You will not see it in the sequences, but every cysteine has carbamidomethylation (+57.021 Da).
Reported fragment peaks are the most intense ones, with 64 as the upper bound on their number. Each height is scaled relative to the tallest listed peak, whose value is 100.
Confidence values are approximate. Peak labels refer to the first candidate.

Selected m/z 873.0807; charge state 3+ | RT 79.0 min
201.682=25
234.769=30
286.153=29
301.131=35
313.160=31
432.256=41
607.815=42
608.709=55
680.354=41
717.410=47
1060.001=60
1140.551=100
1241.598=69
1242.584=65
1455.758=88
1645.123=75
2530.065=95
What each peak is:
y4	432.256
y6 +WV	717.410
y10	1140.551
y11 +T	1241.598
y13 +TL	1455.758
b2 +VW	286.153
int. WN	301.131
Proposed sequence: VWNTIGECMATLTGHNDWVSAVR (0.90)
Molecular formula: C113H173N33O35S2
Calculated monoisotopic mass: 2616.2213 Da
Precursor mass error: -0.4 ppm
Cleavages seen: 6 of 22
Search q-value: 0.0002
Protein match: Small ribosomal subunit protein RACK1 (ASC1, P83774)
Protein positions: 134-156
Protein's organism: Candida albicans
Neutral mass: 2616.220 Da
Order taken from the database: V1-W2, N3-A10, T11-L12, G14-D17, W18-V19, S20-R23

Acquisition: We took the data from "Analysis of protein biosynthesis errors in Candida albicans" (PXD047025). The sample analysed here came from Candida albicans. Experimental condition: strain: T0; genotype: wild type; material: cells; medium: YPD; time: exponential phase (OD 1.0-1.5). The proteins underwent trypsin digestion. Instrument: Q Exactive.